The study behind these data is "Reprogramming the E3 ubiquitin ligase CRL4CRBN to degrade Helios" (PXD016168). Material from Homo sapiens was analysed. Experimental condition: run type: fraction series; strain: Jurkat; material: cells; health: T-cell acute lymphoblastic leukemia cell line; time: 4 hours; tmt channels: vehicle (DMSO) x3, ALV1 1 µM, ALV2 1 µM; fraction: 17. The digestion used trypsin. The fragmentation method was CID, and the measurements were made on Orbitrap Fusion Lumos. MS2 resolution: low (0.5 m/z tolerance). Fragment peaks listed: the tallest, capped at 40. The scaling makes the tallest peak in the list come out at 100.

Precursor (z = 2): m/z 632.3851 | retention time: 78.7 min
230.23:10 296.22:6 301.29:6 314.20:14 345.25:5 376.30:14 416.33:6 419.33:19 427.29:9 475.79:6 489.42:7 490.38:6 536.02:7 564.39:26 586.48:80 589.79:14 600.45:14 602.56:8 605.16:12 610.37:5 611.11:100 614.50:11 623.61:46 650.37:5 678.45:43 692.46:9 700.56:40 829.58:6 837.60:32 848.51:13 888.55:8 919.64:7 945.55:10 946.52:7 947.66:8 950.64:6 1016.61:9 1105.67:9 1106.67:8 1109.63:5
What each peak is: 296.22: b3-H2O, 314.20: b3, 376.30: y1, 419.33: y5²⁺, 427.29: b4, 475.79: y6²⁺, 489.42: y2, 564.39: b5, 586.48: y3, 623.61: p-H2O²⁺, 650.37: a6, 678.45: b6, 700.56: y4, 837.60: y5, 888.55: b8, 950.64: y6
Potential peptides: {"(+42.01)-ATVIHNPLK(+229.16)": "high, 99%"}
Chemical formula: C55[13C]4H99N14[15N]O15
Precursor mass error: +0.5 ppm
Bond coverage: 6 of 8
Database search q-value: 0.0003
Species: Homo sapiens